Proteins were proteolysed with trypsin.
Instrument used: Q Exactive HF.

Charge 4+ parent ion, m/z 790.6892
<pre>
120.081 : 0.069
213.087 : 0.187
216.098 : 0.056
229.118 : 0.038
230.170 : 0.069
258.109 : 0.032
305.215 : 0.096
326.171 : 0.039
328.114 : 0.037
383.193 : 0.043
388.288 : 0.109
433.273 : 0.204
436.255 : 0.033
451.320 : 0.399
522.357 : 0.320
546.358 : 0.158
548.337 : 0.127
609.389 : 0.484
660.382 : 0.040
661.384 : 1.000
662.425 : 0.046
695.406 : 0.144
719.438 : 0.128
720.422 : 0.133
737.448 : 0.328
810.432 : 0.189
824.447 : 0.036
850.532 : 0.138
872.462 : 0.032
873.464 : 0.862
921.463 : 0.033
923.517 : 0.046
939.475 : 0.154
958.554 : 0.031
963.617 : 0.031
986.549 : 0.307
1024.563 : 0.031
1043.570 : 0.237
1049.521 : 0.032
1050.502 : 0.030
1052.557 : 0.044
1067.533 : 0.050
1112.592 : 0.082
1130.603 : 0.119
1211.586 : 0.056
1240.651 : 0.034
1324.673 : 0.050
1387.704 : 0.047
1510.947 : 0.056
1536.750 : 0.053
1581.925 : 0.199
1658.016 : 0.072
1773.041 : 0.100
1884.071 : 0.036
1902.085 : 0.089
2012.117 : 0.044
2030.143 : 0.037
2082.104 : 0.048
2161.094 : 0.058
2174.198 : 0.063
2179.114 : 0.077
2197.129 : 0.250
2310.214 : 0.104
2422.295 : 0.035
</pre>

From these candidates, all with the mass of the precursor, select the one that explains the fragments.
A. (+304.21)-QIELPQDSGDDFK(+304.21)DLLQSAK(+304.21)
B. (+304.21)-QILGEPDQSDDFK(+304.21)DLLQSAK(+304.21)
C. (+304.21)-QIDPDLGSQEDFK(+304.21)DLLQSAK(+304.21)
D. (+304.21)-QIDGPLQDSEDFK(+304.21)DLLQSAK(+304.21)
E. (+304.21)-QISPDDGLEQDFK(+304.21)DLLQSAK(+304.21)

Answer: C
The b and y ions that match come to 15 for A, 15 for B, 23 for C, 18 for D and 17 for E.

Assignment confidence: 99%
Fragment ions:
- 661.384: b3
- 873.464: b5
- 609.389: y3
- 451.320: y1
- 737.448: y4
- 522.357: y2
- 986.549: b6
- 2197.129: b14
- 1043.570: b7
- 433.273: b1
- 810.432: int(DFK(+304.21)D)
- 213.087: int(DP)
- 546.358: b2
- 695.406: int(DFK(+304.21))
- 850.532: y5
- 720.422: y4-17
- 719.438: y4-18
- 548.337: int(K(+304.21)D)
- 1130.603: b8
- 2310.214: b15
- 1773.041: y10
- 305.215: cleaved tag
- 1902.085: y11
- 1112.592: b8-18
- 2179.114: b14-18
- 1658.016: y9
- 120.081: imm. F
- 2174.198: y14
- 216.098: int(SQ)
- 1510.947: y8
- 2082.104: b13
- 1387.704: b10
- 2012.117: y12-18
- 383.193: int(PDLG)
- 326.171: int(IDP)
- 229.118: int(ID)
- 2030.143: y12
- 328.114: int(DPD)
- 1884.071: y11-18
- 824.447: int(EDFK(+304.21))
- 1240.651: b9-18
- 258.109: int(QE)
- 963.617: y6
- 958.554: a6